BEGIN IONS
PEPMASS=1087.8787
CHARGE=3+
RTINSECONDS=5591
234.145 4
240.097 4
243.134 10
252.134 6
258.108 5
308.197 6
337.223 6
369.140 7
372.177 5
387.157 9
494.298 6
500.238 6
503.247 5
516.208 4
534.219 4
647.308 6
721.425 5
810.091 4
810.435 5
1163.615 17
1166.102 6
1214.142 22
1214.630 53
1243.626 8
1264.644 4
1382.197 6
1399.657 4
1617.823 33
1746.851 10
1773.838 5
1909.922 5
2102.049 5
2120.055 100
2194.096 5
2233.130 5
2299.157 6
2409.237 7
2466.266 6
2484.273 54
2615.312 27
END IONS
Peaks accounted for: 234.15 -> y2, 494.30 -> y4, 721.43 -> y6, 1163.62 -> y10, 1617.82 -> y14, 1746.85 -> y15, 1909.92 -> y16, 2120.06 -> y18, 2233.13 -> y19, 1214.14 -> y21^2, 2484.27 -> y22, 2615.31 -> y23, 243.13 -> b2, 372.18 -> b3, 500.24 -> b4, 647.31 -> b5, 2102.05 -> y18-H2O, 2409.24 -> y21-H2O, 2466.27 -> y22-H2O, 240.10 -> EQ-H2O internal, 252.13 -> GPP internal, 258.11 -> EQ internal, 308.20 -> PPI internal, 503.25 -> PLYE internal, 534.22 -> EEQF internal
Ranking:
* IEEQFMGPPIPLYEPLEDGRNDNIFISK, 99%
Modified residues: none | Calculated monoisotopic mass: 3260.6064 Da | Error: +2.4 ppm | Bonds covered: 15 of 27 | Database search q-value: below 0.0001 | Protein's organism: Sordaria macrospora | Order taken from the database: I1-E2, P11-L12, P15-D18, G19-D22, N23-I24, F25-I26, S27-K28

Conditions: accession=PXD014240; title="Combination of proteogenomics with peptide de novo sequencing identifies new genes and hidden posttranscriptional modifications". The specimen is from Sordaria macrospora. The sample: strain: R19027 (wild type); genotype: wild type; genome: PRJNA391581; material: mycelium; time: 7 days; medium: BMM liquid medium; method: trypsin digestion, pH 8. Cleaved with trypsin.